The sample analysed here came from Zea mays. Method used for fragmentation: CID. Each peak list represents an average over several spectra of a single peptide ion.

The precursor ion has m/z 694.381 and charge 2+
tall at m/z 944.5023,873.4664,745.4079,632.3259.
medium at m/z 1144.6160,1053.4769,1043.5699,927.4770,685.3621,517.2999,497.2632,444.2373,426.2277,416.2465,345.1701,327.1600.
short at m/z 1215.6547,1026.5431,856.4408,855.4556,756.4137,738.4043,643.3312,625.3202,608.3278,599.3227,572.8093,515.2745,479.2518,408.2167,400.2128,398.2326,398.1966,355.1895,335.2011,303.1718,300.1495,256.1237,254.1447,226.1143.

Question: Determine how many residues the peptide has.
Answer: 14 amino acid residues.

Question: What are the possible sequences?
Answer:
1. ATATVAQLDTLGAR (confidence 99%)

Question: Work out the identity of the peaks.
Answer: y_3 = 303.17, y_5 = 517.30, y_6 = 632.33, y_7 = 745.41, y_8 = 873.47, y_9 = 944.50, y_10 = 1043.57, y_11 = 1144.62, y_11^2+ = 572.81, y_12 = 1215.65, y_12^2+ = 608.33, b_4 = 345.17, b_5 = 444.24, b_6 = 515.27, b_7 = 643.33, b_8 = 756.41, y_8-H2O = 855.46, y_8-NH3 = 856.44, y_9-NH3 = 927.48, y_10-NH3 = 1026.54, y_12-H2O^2+ = 599.32, b_3-H2O = 226.11, b_4-H2O = 327.16, b_5-H2O = 426.23, b_6-H2O = 497.26, b_7-H2O = 625.32, b_8-H2O = 738.40, a_5 = 416.25, parent-H2O^2+ = 685.36, internal-TVAQ = 400.21

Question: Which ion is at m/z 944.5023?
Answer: The identity of the m/z 944.5023 peak is y_9: the last 9 residues (AQLDTLGAR), charge 1+.

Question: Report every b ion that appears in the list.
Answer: b4, b5, b6, b7 and b8.

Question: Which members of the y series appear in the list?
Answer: y3, y5, y6, y7, y8, y9, y10, y11 and y12.